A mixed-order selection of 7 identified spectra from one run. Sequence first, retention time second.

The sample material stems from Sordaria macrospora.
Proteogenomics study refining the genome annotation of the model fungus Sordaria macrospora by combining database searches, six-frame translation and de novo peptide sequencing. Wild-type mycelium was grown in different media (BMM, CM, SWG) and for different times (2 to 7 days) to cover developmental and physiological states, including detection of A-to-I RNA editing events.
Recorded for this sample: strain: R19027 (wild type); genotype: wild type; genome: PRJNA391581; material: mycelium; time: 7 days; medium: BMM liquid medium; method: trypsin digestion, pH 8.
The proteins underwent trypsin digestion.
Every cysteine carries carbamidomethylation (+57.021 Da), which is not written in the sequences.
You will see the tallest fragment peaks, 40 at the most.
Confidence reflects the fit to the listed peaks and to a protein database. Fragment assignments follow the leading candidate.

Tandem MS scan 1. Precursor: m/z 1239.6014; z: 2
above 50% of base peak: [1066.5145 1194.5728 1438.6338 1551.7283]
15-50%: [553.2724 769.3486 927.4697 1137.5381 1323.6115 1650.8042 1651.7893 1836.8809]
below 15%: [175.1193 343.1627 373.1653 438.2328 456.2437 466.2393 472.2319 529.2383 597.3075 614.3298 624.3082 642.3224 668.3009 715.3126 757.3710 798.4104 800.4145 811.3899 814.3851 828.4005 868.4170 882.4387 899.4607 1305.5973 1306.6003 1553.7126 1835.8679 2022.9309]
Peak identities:
y1 +R 175.12
y4 +SGF 466.24
y5 +S 553.27
y6 +D 668.30
y7 +T 769.35
y8 +V 868.42
y10 +PT 1066.51
y11 +A 1137.54
y12 +G 1194.57
y13 +E 1323.61
y14 +D 1438.63
y15 +L 1551.73
y16 +V 1650.80
y17 +W 1836.88
y18 +W 2022.93
b5 456.24
b6 +W 642.32
b7 +W 828.40
b8 +V 927.47
y13-H2O 1305.60
y13-NH3 1306.60
b5-H2O 438.23
b6-H2O 624.31
a6 614.33
internal GLGD 343.16
internal WW 373.17
internal WWV 472.23
Assignment: IGLGDWWVLDEGAPTVTDSSGFR
Certainty: confident
tR = 102.4 min

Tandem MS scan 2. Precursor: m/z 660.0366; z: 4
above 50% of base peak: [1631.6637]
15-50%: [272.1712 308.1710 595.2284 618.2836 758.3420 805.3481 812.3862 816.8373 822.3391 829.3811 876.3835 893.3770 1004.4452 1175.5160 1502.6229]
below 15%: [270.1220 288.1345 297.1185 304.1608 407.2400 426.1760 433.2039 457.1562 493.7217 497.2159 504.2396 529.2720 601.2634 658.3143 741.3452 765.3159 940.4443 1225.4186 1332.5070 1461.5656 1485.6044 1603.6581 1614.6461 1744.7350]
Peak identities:
y2 +ER 304.16
y3 +E 433.20
y4 +A 504.24
y5 +N 618.28
y6 +M(+15.99) 765.32
y7 +G 822.34
y8 +A 893.38
b3 +AVH 308.17
b4 +V 407.24
b12 1175.52
b15 +PDD 1502.62
b16 +E 1631.66
b17 +L 1744.74
y7-CH4SO 758.34
y8-CH4SO 829.38
b15-NH3 1485.60
b16-NH3 1614.65
internal PDDE 457.16
Assignment: AVHVNSNGSGHDPDDELAGM(+15.99)NAEER
Certainty: confident
tR = 17.9 min

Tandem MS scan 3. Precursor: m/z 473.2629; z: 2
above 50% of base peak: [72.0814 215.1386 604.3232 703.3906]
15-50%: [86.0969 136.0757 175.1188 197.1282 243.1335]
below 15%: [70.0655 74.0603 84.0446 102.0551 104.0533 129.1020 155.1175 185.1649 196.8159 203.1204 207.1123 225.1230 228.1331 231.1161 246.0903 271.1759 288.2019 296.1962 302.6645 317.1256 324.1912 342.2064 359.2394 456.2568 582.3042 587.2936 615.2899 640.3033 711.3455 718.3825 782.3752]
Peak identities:
y1 +R 175.12
y2 +L 288.20
y3 +A 359.24
y5 +MN 604.32
y5 2+ 302.66
y6 +V 703.39
b2 +EL 243.13
y2-NH3 271.18
y4-NH3 456.26
b2-H2O 225.12
b3-H2O 324.19
a1 102.06
a2 215.14
internal VM-CO 203.12
internal VM 231.12
internal MN 246.09
internal MNA 317.13
immonium V 72.08
immonium E-H2O 84.04
immonium L/I 86.10
immonium M 104.05
Assignment: ELVMNALR
Certainty: confident
tR = 39.8 min

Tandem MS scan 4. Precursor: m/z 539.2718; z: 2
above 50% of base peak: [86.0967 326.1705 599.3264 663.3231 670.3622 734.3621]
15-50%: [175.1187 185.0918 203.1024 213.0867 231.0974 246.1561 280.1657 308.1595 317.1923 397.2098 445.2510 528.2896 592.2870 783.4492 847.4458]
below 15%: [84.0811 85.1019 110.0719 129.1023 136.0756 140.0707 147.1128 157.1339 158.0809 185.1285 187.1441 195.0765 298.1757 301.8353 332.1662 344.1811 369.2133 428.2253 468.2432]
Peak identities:
y1 +R 175.12
y2 +A 246.16
y3 +A 317.19
y4 +Q 445.25
y5 +M(+15.99) 592.29
y6 +A 663.32
y6 2+ 332.17
y7 +A 734.36
y8 +L 847.45
b2 +ET 231.10
b3 +L 344.18
y4-NH3 428.23
y5-CH4SO 528.29
y6-CH4SO 599.33
y7-CH4SO 670.36
y8-CH4SO 783.45
b2-H2O 213.09
b3-H2O 326.17
b4-H2O 397.21
b5-H2O 468.24
a2 203.10
internal LA-CO 157.13
internal LA 185.13
immonium L/I 86.10
Assignment: ETLAAM(+15.99)QAAR
Certainty: confident
tR = 9.3 min

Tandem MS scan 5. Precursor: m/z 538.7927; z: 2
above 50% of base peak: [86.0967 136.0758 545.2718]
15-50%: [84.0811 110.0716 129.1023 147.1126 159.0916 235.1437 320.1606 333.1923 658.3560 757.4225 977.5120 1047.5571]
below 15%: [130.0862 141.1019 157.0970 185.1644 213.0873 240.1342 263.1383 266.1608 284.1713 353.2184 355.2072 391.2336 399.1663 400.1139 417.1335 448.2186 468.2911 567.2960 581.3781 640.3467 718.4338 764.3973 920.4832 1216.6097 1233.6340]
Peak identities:
y1 +K 147.11
y2 +W 333.19
y3 +D 448.22
y4 +P 545.27
y5 +L 658.36
y6 +V 757.42
y7 +Y 920.48
y8 +G 977.51
b2 +VG 157.10
b3 +Y 320.16
y1-NH3 130.09
y5-H2O 640.35
a2 129.10
internal PD 213.09
internal YV-CO 235.14
internal YV 263.14
internal PDW 399.17
immonium K-NH3 84.08
immonium L/I 86.10
immonium Y 136.08
immonium W 159.09
Assignment: VGYVLPDWK
Certainty: confident
tR = 57.2 min

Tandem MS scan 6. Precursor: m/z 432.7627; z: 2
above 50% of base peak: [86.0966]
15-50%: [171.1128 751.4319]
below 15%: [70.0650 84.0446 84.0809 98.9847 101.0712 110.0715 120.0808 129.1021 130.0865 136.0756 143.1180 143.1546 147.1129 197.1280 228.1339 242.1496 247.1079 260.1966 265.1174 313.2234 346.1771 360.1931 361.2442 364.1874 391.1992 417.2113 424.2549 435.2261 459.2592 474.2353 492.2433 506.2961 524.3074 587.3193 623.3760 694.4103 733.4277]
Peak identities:
y1 +K 147.11
y2 +I 260.20
y3 +T 361.24
y4 +Y 524.31
y5 +V 623.38
y6 +A 694.41
y7 +G 751.43
b2 +LG 171.11
b3 +A 242.15
y1-H2O 129.10
y1-NH3 130.09
y4-H2O 506.30
y7-H2O 733.43
b6-H2O 587.32
a2 143.12
internal GAV 228.13
internal YT-H2O 247.11
internal YT 265.12
internal VYT-H2O 346.18
internal VYT 364.19
internal GAVY 391.20
internal AVYT 435.23
immonium K-NH3 84.08
immonium L/I 86.10
immonium Y 136.08
Assignment: LGAVYTIK
Certainty: confident
tR = 30.7 min

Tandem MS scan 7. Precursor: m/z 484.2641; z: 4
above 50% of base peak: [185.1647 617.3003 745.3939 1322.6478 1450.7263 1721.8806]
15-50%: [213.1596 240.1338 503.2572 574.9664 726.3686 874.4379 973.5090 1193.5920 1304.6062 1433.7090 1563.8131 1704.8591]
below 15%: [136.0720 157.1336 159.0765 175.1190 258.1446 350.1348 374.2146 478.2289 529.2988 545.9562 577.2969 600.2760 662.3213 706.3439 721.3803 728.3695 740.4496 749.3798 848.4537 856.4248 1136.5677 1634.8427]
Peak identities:
y1 +R 175.12
y3 +QA 374.21
y4 +E 503.26
y5 +N 617.30
y6 +K 745.39
y7 +E 874.44
y8 +V 973.51
y9 +Y 1136.57
y10 +G 1193.59
y12 +KE 1450.73
y13 +I 1563.81
y14 +A 1634.84
y15 +S 1721.88
b2 +LV 213.16
y5-NH3 600.28
y6-NH3 728.37
y7-H2O 856.42
y12-NH3 1433.71
y15-NH3 1704.86
a2 185.16
internal SA 159.08
internal KE-H2O 240.13
internal KE 258.14
internal EGY 350.13
internal KEGY 478.23
Assignment: LVSAIKEGYVEKNEQAR
Certainty: confident
tR = 19.2 min